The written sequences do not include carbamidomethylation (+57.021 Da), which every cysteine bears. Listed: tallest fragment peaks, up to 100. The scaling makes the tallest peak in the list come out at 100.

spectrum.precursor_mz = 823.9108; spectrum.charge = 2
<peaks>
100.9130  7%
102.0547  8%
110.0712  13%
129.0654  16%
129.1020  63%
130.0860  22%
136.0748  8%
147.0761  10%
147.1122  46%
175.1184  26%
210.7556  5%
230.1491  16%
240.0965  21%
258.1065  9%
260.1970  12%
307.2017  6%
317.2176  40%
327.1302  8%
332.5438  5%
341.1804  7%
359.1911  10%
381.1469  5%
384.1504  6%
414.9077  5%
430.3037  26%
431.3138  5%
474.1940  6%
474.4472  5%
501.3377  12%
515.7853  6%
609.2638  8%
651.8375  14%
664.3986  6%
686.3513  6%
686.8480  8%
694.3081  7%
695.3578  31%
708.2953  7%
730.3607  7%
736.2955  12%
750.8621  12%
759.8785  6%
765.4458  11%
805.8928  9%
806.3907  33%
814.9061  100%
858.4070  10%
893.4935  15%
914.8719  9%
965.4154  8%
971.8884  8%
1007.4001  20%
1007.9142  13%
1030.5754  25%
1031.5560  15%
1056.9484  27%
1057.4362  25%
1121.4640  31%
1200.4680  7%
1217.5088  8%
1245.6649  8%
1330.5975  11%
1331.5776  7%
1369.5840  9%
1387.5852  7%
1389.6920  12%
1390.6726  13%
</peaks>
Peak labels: 147.1122: y1 +K, 260.1970: y2 +I, 317.2176: y3 +G, 430.3037: y4 +L, 501.3377: y5 +A, 664.3986: y6 +Y, 765.4458: y7 +T, 893.4935: y8 +Q, 1030.5754: y9 +H, 515.7853: y9(2+), 1245.6649: y11 +SQ, 651.8375: y12(2+) +G, 1389.6920: y13 +S, 695.3578: y13(2+), 258.1065: b2 +EQ, 1217.5088: b11, 609.2638: b11(2+), 1330.5975: b12 +L, 694.3081: b13(2+) +G, 750.8621: b14(2+) +I, 129.1020: y1-H2O, 130.0860: y1-NH3, 686.3513: y13-H2O(2+), 686.8480: y13-NH3(2+), 240.0965: b2-H2O, 327.1302: b3-H2O, 384.1504: b4-H2O, 736.2955: b7-H2O, 965.4154: b9-H2O, 1200.4680: b11-NH3, 102.0547: a1, 814.9061: precursor-H2O(2+), 110.0712: immonium H, 136.0748: immonium Y
Best hit: EQSGSQHQTYALGIK [very high, 99%]
Monoisotopic mass: 1645.8060 Da | Explained intensity: 61% | Source protein: Electron transfer flavoprotein-ubiquinone oxidoreductase (AXG93_2167s1300, A0A176W472) | Location: 336-350 | Neutral mass: 1645.807 Da | Stretches of unproven order: E1-Q2, S5-Q6

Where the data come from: The biological source of the sample is Marchantia polymorpha. Conditions of this sample: run type: fraction series; material: thallus with rhizoids; pooled conditions: Tak-1, Tak-2, Mpfer-1, Mpmri-1; extract: strong cation exchange fractionation; fraction: SCX fraction 7. Protease used: trypsin. The peptide ions were fragmented by HCD; the mass spectrometer was Q Exactive Plus.